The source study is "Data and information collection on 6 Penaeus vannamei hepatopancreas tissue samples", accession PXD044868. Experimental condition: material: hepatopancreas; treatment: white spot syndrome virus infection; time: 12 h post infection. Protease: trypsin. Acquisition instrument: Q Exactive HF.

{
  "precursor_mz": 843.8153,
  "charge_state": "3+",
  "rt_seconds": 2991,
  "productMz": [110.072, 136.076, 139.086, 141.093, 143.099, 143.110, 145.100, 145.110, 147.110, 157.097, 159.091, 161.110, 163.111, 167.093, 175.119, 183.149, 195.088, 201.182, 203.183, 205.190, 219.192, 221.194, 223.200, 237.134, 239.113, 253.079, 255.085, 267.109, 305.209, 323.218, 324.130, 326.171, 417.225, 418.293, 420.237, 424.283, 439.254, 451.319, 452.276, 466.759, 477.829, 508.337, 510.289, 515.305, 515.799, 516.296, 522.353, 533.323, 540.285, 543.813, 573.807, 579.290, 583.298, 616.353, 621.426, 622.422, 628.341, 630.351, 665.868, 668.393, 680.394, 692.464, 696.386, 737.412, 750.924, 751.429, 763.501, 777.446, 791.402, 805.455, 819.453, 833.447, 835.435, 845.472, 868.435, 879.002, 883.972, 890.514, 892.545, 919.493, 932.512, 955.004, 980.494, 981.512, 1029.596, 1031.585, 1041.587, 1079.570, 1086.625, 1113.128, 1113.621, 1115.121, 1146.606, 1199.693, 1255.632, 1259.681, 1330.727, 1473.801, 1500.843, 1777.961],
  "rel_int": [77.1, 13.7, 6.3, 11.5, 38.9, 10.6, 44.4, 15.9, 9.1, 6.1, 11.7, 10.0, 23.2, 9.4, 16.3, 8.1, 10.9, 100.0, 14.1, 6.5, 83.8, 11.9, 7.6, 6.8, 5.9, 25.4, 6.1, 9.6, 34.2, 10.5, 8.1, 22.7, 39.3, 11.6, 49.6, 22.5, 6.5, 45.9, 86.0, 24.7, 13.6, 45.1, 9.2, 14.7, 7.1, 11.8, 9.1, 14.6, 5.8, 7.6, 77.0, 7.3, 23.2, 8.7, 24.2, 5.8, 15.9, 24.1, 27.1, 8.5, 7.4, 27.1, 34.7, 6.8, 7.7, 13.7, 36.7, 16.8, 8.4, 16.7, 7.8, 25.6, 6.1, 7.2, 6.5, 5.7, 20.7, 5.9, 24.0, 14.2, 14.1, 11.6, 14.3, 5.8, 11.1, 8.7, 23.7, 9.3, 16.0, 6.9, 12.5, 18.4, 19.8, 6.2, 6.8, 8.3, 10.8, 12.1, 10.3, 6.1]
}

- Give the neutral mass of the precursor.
  2528.424 Da, the result of (m/z minus 1.00728) times 3.

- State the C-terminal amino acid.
  K, lysine.

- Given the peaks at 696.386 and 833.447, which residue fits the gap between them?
  The spacing comes out at 137.061. That corresponds to histidine (H), residue mass 137.059.

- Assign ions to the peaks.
  451.32 -> y(1) +K(itraq8) | 508.34 -> y(2) +G | 621.43 -> y(3) +L | 692.46 -> y(4) +A | 763.50 -> y(5) +A | 892.55 -> y(6) +E | 1029.60 -> y(7) +H | 515.31 -> y(7)(2+) | 1086.63 -> y(8) +G | 543.81 -> y(8)(2+) | 1199.69 -> y(9) +L | 420.24 -> b(1) +(itraq8)-D | 583.30 -> b(2) +Y | 696.39 -> b(3) +I | 833.45 -> b(4) +H | 417.23 -> b(4)(2+) | 932.51 -> b(5) +V | 466.76 -> b(5)(2+) | 1031.59 -> b(6) +V | 516.30 -> b(6)(2+) | 1146.61 -> b(7) +D | 573.81 -> b(7)(2+) | 1259.68 -> b(8) +L | 630.35 -> b(8)(2+) | 1330.73 -> b(9) +A | 665.87 -> b(9)(2+) | 1500.84 -> b(11) +LG | 750.92 -> b(11)(2+) | 819.45 -> b(12)(2+) +H | 883.97 -> b(13)(2+) +E | 919.49 -> b(14)(2+) +A | 955.00 -> b(15)(2+) +A | 668.39 -> a(3) | 805.46 -> a(4) | 167.09 -> int(GH-28) | 195.09 -> int(GH) | 237.13 -> int(HV) | 239.11 -> int(HE-28) | 267.11 -> int(HE) | 324.13 -> int(GHE) | 110.07 -> H immonium | 136.08 -> Y immonium | 751.43 -> b(11)(2+) iso1

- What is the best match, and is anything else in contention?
  (itraq8)-DYIHVVDLALGHEAALGK(itraq8) (confidence 99%)

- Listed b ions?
  b1, b2, b3, b4, b5, b6, b7, b8, b9, b11, b12, b13, b14 and b15.

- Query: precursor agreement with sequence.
  The calculated m/z equals 843.8144; accordingly, the error equals +1.1 ppm.